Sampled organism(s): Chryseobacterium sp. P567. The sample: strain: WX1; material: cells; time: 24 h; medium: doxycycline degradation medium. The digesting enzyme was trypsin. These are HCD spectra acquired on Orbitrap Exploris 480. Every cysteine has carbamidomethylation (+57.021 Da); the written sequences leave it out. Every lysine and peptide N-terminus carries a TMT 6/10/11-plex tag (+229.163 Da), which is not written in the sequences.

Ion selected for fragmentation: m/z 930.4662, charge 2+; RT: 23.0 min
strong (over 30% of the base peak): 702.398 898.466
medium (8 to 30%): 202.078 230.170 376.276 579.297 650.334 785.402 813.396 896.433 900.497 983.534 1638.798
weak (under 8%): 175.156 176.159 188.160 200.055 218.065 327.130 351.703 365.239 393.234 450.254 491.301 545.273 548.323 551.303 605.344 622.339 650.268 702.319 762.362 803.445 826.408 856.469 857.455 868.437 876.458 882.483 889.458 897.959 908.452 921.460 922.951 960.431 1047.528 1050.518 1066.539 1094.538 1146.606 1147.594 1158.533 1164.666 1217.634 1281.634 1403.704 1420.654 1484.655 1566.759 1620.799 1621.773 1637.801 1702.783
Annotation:
| m/z | ion |
|---|---|
| 230.170 | cleaved tag |
| 327.130 | int PGGD |
| 365.239 | a1 |
| 376.276 | y1 |
| 393.234 | b1 |
| 450.254 | b2 |
| 491.301 | y2 |
| 548.323 | y3 |
| 551.303 | a3 |
| 579.297 | b3 |
| 605.344 | y4 |
| 622.339 | a4 |
| 650.334 | b4 |
| 702.398 | y5 |
| 785.402 | a5 |
| 803.445 | y6 |
| 813.396 | b5 |
| 882.483 | y7-H2O |
| 896.433 | b6-CH4SO |
| 898.466 | precursor-CH4SO 2+ |
| 900.497 | y7 |
| 921.460 | precursor-H2O 2+ |
| 960.431 | b6 |
| 983.534 | y8-CH4SO |
| 1047.528 | y8 |
| 1094.538 | b8-CH4SO |
| 1158.533 | b8 |
| 1217.634 | y10-CH4SO |
| 1281.634 | y10 |
| 1403.704 | y12-CH4SO |
| 1420.654 | b12-CH4SO |
| 1484.655 | b12 |
Sequence: YGEAYM[+15.9949]PTPGGDK (99%)
Mods: oxidation on M6
Chemical formula: C77[13C]8H128N16[15N]2O26S
Calculated mass: 1858.9177 Da
Precursor error: +0.1 ppm
Backbone bonds with an ion: 12 of 12
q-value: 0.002
Neutral mass: 1858.918 Da